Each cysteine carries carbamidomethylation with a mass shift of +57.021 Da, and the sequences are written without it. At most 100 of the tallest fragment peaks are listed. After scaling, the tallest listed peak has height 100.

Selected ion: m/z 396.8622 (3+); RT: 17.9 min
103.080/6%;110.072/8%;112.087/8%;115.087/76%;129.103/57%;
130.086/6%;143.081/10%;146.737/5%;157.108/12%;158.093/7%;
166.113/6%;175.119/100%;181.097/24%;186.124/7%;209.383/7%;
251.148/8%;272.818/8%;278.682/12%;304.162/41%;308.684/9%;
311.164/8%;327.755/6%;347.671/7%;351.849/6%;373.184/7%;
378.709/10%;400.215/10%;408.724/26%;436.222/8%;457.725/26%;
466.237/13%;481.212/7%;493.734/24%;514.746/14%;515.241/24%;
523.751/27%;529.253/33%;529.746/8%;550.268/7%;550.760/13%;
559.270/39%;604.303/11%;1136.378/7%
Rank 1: AADDAERERR, secure
Mods: none; Calculated monoisotopic mass: 1187.5643 Da; Mass error: +0.4 ppm; Matched intensity: 57%; Bond coverage: 7 of 9; Protein: Casein kinase I isoform delta (CSNK1D, P48730); Species: Homo sapiens; Residues whose order the peaks leave open: A5-E6, R7-E8
Labelled peaks: imm(R-NH3) at 112.087 | a2 at 115.087 | b2 at 143.081 | y1-H2O at 157.108 | y1-NH3 at 158.093 | y2^2+ at 166.113 | y1 at 175.119 | y4^2+ at 308.684 | y9^3+ at 373.184 | y6-NH3^2+ at 400.215 | y6^2+ at 408.724 | y7-NH3^2+ at 457.725 | y7^2+ at 466.237 | y8-H2O^2+ at 514.746 | y8-NH3^2+ at 515.241 | y8^2+ at 523.751 | y9-H2O^2+ at 550.268 | y9-NH3^2+ at 550.760 | y9^2+ at 559.270

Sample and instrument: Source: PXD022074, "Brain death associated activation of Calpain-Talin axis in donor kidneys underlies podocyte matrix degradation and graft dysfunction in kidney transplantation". Origin (species): Homo sapiens. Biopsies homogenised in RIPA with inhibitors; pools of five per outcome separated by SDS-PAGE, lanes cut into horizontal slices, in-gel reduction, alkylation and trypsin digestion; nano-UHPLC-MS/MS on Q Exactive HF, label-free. Sample conditions: run type: fraction series; material: kidney cortex biopsy, pooled; fraction: gel slice 15. The peptides result from digestion with trypsin. Instrument | Q Exactive HF.